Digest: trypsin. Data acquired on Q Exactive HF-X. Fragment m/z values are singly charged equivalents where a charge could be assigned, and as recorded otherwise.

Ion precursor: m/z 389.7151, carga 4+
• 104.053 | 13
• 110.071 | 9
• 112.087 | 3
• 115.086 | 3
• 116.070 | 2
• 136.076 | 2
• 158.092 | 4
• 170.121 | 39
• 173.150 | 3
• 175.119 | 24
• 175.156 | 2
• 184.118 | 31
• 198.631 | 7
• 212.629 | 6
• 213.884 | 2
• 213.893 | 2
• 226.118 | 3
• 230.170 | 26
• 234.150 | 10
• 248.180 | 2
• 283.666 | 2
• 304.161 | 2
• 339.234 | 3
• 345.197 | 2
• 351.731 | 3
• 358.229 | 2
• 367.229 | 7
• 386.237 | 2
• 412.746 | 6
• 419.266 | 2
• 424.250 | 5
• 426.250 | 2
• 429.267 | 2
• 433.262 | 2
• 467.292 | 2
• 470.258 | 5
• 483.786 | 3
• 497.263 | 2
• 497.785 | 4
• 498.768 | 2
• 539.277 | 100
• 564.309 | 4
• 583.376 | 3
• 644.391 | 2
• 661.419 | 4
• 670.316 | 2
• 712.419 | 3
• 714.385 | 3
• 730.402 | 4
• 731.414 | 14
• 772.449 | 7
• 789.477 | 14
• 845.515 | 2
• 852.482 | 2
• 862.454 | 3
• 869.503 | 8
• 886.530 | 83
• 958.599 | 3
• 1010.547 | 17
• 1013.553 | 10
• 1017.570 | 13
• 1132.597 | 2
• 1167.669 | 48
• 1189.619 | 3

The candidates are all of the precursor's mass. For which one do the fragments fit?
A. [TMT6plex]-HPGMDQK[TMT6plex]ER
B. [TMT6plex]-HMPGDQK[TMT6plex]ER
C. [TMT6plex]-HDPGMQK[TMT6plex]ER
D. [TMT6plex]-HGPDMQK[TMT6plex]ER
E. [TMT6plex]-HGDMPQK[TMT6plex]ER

[TMT6plex]-HGDMPQK[TMT6plex]ER (E). How many b and y ions match? 7 for A, 7 for B, 7 for C, 10 for D and 14 for E.

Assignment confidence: firm
Peak identities: 104.053 (imm(M)); 110.071 (imm(H)); 112.087 (imm(R-NH3)); 158.092 (y1-NH3); 175.119 (y1); 184.118 (b1 2+); 212.629 (b2 2+); 226.118 (int PQ); 230.170 (intact tag); 304.161 (y2); 339.234 (a1); 367.229 (b1); 386.237 (y4-H2O 2+); 424.250 (b2); 539.277 (b3); 583.376 (int PQK[TMT6plex]); 644.391 (y3-NH3); 661.419 (y3); 670.316 (b4); 712.419 (int PQK[TMT6plex]E); 772.449 (y4-NH3); 789.477 (y4); 869.503 (y5-NH3); 886.530 (y5); 1017.570 (y6); 1132.597 (y7); 1189.619 (y8)